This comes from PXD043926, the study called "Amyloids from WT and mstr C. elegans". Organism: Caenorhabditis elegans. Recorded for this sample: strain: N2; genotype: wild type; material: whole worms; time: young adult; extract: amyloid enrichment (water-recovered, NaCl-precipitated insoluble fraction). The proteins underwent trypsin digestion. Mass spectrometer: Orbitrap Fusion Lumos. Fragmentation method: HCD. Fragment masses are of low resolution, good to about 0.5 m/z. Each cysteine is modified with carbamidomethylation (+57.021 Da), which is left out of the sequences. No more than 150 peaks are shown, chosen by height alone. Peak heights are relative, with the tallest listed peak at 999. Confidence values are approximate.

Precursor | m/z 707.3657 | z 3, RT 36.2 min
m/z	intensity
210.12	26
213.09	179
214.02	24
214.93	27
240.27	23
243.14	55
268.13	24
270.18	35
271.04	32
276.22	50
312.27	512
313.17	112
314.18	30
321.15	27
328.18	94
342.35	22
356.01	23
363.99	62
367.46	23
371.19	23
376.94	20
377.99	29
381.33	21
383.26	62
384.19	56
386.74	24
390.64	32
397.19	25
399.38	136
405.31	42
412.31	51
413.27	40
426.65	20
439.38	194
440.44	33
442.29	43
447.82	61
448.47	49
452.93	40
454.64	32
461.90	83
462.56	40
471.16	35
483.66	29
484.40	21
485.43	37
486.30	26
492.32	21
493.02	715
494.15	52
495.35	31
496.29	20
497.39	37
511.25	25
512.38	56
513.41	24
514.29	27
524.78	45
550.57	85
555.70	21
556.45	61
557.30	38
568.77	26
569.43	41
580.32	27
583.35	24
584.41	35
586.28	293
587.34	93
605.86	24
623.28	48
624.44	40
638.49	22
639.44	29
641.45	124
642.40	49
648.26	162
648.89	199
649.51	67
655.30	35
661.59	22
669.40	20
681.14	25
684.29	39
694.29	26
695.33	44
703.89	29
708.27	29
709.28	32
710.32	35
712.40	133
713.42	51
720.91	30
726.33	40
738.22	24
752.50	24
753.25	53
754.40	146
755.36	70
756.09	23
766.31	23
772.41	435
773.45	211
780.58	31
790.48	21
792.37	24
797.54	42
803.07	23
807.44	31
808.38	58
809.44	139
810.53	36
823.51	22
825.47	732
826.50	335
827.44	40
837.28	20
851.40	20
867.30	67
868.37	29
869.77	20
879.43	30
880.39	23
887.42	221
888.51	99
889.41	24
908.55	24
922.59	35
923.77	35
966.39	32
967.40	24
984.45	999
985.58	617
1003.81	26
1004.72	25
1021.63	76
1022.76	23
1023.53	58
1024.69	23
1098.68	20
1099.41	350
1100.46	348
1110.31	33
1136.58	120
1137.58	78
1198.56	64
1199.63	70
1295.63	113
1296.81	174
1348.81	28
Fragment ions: 270.18 b(3); 276.22 y(2); 439.38 y(3); 440.44 y(3) 13C; 461.90 b(9)^2+; 493.02 y(7)^2+; 512.38 b(5); 513.41 b(5) 13C; 550.57 y(8)^2+; 586.28 y(4); 587.34 y(4) 13C; 641.45 b(6); 642.40 b(6) 13C; 648.26 y(10)^2+; 754.40 b(7); 772.41 y(5); 773.45 y(5) 13C; 825.47 b(8); 826.50 b(8) 13C; 887.42 y(6); 888.51 y(6) 13C; 922.59 b(9); 984.45 y(7); 985.58 y(7) 13C; 1021.63 b(10); 1022.76 b(10) 13C; 1099.41 y(8); 1136.58 b(11); 1137.58 b(11) 13C; 1198.56 y(9); 1295.63 y(10)
Peptide: LGVNKELAPVDPDWFYTR, 99%
Modified residues: none
Formula: C99H146N24O28
Calculated monoisotopic mass: 2119.0738 Da
Intensity explained: 54%
Taxon: Caenorhabditis elegans
Neutral mass: 2119.075 Da
Residues the ladder does not order: L1-V3, N4-K5, T17-R18